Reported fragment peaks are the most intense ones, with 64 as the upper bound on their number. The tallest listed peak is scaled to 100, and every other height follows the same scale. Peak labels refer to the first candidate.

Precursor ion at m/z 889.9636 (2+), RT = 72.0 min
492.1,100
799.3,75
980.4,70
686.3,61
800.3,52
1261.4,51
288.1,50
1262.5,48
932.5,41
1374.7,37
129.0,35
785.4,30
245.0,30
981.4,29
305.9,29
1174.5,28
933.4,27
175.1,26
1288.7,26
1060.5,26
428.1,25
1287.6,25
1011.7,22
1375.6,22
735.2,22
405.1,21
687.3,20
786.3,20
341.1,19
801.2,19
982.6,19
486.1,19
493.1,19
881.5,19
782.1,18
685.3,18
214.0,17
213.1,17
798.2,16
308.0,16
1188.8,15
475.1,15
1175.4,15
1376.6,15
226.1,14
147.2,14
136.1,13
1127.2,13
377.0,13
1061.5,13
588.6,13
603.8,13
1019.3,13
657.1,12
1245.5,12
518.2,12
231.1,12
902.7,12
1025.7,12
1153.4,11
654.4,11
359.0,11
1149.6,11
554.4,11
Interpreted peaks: {"a2": 147.2, "y1 or b2": 175.1, "y2 or b3-H2O": 288.1, "a4": 377.0, "b4": 405.1, "b5": 518.2, "y6": 686.3, "y6 isotope": 687.3, "y7": 785.4, "y8": 932.5, "y8 isotope": 933.4, "y9": 1060.5, "y9 isotope": 1061.5, "y10": 1174.5, "y10 isotope": 1175.4, "y11": 1261.4, "y11 isotope": 1262.5, "y12": 1374.7}
Best match: SSMVLSNQFVGNQVIR
Posterior probability: 0.99
Molecular formula: C76H127N23O24S; Calculated mass: 1777.9145 Da; Mass error: -1.0 ppm; Backbone bonds with an ion: 7 of 15; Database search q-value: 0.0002; Neutral mass: 1777.913 Da; Stretches of unproven order: S1-V4, G11-R16

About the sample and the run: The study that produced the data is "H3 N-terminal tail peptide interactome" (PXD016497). The material is from Xenopus laevis. Digestion: trypsin. The spectra come from Orbitrap Fusion, and fragmentation was by HCD. Expect fragment mass errors of up to 0.5 m/z.